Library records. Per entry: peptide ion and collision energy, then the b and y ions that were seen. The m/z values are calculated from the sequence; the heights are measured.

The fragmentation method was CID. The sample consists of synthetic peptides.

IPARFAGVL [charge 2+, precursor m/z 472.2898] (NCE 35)
"211.144","3" "b2"
"231.170","2" "y2"
"288.192","2" "y3"
"359.229","1" "y4"
"406.742","58" "b8++"
"415.748","100" "y8++"
"438.282","3" "b4"
"585.351","2" "b5"
"656.388","10" "b6"
"662.398","1" "y6"
"713.409","6" "b7"
"733.436","13" "y7"
"812.478","29" "b8"
"830.488","14" "y8"

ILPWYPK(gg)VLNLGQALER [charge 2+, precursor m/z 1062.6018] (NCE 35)
"488.283","2" "y4"
"510.307","1" "b4"
"616.341","2" "y5"
"673.363","19" "y6"
"726.420","12" "y12++"
"770.424","1" "b6"
"786.447","5" "y7"
"807.952","25" "y13++"
"900.490","10" "y8"
"949.518","100" "y15++"
"975.546","1" "b16++"
"1006.060","10" "y16++"
"1012.561","2" "b7"
"1013.574","10" "y9"
"1111.630","2" "b8"
"1112.642","7" "y10"
"1224.714","4" "b9"
"1338.757","1" "b10"
"1354.780","2" "y11"
"1451.833","52" "y12"
"1614.896","9" "y13"
"1800.976","1" "y14"

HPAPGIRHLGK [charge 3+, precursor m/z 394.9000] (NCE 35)
"147.113","1" "y1"
"204.134","1" "y2"
"235.119","4" "b2"
"317.218","2" "y3"
"433.741","4" "b8++"
"439.272","10" "y8++"
"474.791","7" "y9++"
"490.283","4" "b9++"
"518.794","20" "b10++"
"523.317","100" "y10++"

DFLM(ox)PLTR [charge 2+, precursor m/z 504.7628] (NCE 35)
"175.119","4" "y1"
"263.103","27" "b2"
"276.167","4" "y2"
"317.173","3" "y5++"
"373.715","51" "y6++"
"376.187","21" "b3"
"447.249","6" "y7++"
"486.303","100" "y4"
"523.222","44" "b4"
"633.339","46" "y5"
"733.359","3" "b6"
"746.423","31" "y6"
"834.407","3" "b7"

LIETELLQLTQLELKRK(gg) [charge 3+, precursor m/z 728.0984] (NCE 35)
"227.175","8" "b2"
"261.156","1" "y1"
"329.722","2" "y4++"
"356.218","6" "b3"
"394.243","1" "y5++"
"417.257","2" "y2"
"450.785","2" "y6++"
"457.266","3" "b4"
"514.814","8" "y7++"
"545.352","2" "y3"
"565.338","9" "y8++"
"586.308","10" "b5"
"621.880","16" "y9++"
"658.436","3" "y4"
"685.909","27" "y10++"
"699.392","13" "b6"
"742.451","23" "y11++"
"787.478","2" "y5"
"798.993","44" "y12++"
"812.476","6" "b7"
"863.515","28" "y13++"
"883.519","2" "b15++"
"900.562","1" "y6"
"914.039","38" "y14++"
"940.535","3" "b8"
"961.570","4" "b16++"
"978.560","100" "y15++"
"1035.102","6" "y16++"
"1053.619","2" "b9"
"1154.667","1" "b10"

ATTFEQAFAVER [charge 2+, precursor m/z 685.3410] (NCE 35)
"274.140","1" "b3"
"304.162","46" "y2"
"403.230","58" "y3"
"421.208","5" "b4"
"474.267","96" "y4"
"475.241","19" "y8++"
"548.775","10" "y9++"
"550.251","17" "b5"
"599.299","76" "y10++"
"621.336","100" "y5"
"649.822","15" "y11++"
"678.309","4" "b6"
"692.373","57" "y6"
"749.346","32" "b7"
"820.431","77" "y7"
"896.415","42" "b8"
"949.474","76" "y8"
"967.452","21" "b9"
"1066.520","37" "b10"
"1096.542","29" "y9"
"1195.563","11" "b11"
"1197.590","13" "y10"

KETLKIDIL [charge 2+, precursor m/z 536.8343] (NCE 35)
"245.186","12" "y2"
"258.145","11" "b2"
"357.742","4" "y6++"
"359.193","4" "b3"
"360.213","2" "y3"
"414.745","20" "b7++"
"471.287","100" "b8++"
"472.277","19" "b4"
"473.297","7" "y4"
"600.372","15" "b5"
"601.392","14" "y5"
"713.456","21" "b6"
"714.476","13" "y6"
"815.524","34" "y7"
"828.483","32" "b7"
"941.567","8" "b8"
"944.566","41" "y8"

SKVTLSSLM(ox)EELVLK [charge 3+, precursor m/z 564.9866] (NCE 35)
"216.134","14" "b2"
"260.197","38" "y2"
"315.203","10" "b3"
"352.203","2" "b7++"
"359.265","28" "y3"
"365.721","4" "y6++"
"408.745","22" "b8++"
"416.250","16" "b4"
"439.239","82" "y7++"
"472.349","26" "y4"
"482.263","40" "b9++"
"495.781","42" "y8++"
"529.334","74" "b5"
"539.297","54" "y9++"
"546.784","30" "b10++"
"582.813","32" "y10++"
"601.392","32" "y5"
"611.305","14" "b11++"
"616.366","26" "b6"
"639.355","30" "y11++"
"667.847","28" "b12++"
"689.879","18" "y12++"
"703.398","46" "b7"
"717.381","48" "b13++"
"730.435","100" "y6"
"739.413","26" "y13++"
"773.923","52" "b14++"
"816.483","30" "b8"
"877.470","96" "y7"
"963.518","4" "b9"
"990.554","6" "y8"
"1077.586","4" "y9"

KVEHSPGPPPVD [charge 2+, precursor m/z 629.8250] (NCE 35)
"330.166","10" "y3"
"339.682","2" "b6++"
"357.213","4" "b3"
"416.719","3" "b8++"
"427.219","28" "y4"
"465.246","15" "b9++"
"494.272","30" "b4"
"513.772","22" "b10++"
"524.271","25" "y5"
"563.306","100" "b11++"
"565.777","2" "y11++"
"581.293","41" "y6"
"678.346","53" "y7"
"735.378","16" "b7"
"765.378","31" "y8"
"832.431","20" "b8"
"902.437","10" "y9"
"929.484","16" "b9"
"1031.479","6" "y10"
"1130.548","5" "y11"

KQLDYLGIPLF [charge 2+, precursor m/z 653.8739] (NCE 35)
"279.170","2" "y2"
"376.223","73" "y3"
"485.272","2" "b4"
"489.307","2" "y4"
"514.792","6" "b9++"
"546.329","4" "y5"
"571.334","19" "b10++"
"761.419","7" "b6"
"818.441","2" "b7"
"822.476","1" "y7"
"931.525","100" "b8"
"1141.662","3" "b10"

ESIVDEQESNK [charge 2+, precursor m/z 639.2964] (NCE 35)
"217.082","1" "b2"
"261.156","3" "y2"
"330.166","7" "b3"
"348.188","13" "y3"
"429.234","7" "b4"
"474.717","8" "y8++"
"477.230","15" "y4"
"531.259","10" "y9++"
"544.261","3" "b5"
"605.289","19" "y5"
"673.304","2" "b6"
"734.332","24" "y6"
"801.362","3" "b7"
"849.358","100" "y7"
"930.405","6" "b8"
"948.427","41" "y8"
"1017.437","2" "b9"
"1061.511","6" "y9"
"1131.480","2" "b10"

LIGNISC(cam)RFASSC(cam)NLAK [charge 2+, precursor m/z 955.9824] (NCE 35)
"398.240","8" "b4"
"445.277","12" "y4"
"511.324","12" "b5"
"531.282","4" "b9++"
"566.800","8" "b10++"
"577.293","4" "y10++"
"598.356","12" "b6"
"605.308","25" "y5"
"653.832","8" "b12++"
"657.308","4" "y11++"
"692.340","33" "y6"
"700.824","4" "y12++"
"733.848","12" "b13++"
"757.366","8" "y13++"
"758.387","8" "b7"
"779.372","54" "y7"
"790.869","38" "b14++"
"814.388","29" "y14++"
"842.898","100" "y15++"
"847.411","62" "b15++"
"850.409","42" "y8"
"882.930","38" "b16++"
"899.440","17" "y16++"
"914.488","50" "b8"
"997.477","25" "y9"
"1061.556","33" "b9"
"1132.593","100" "b10"
"1153.578","8" "y10"
"1219.625","50" "b11"
"1306.657","38" "b12"
"1313.609","17" "y11"
"1400.641","46" "y12"
"1466.688","21" "b13"
"1513.725","8" "y13"
"1580.731","29" "b14"
"1684.789","8" "y15"
"1693.815","42" "b15"
"1764.852","33" "b16"

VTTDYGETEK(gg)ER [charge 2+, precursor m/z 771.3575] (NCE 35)
"302.171","1" "b3"
"304.162","5" "y2"
"417.198","11" "b4"
"453.220","3" "y6++"
"481.731","7" "y7++"
"546.299","27" "y3"
"563.262","23" "y8++"
"580.261","15" "b5"
"619.780","7" "b10++"
"620.776","16" "y9++"
"637.283","4" "b6"
"671.299","88" "y10++"
"675.342","22" "y4"
"684.302","5" "b11++"
"721.823","38" "y11++"
"776.390","14" "y5"
"867.373","6" "b8"
"905.432","25" "y6"
"962.454","100" "y7"
"996.416","4" "b9"
"1125.517","40" "y8"
"1238.554","8" "b10"
"1240.544","13" "y9"
"1341.592","16" "y10"
"1367.596","4" "b11"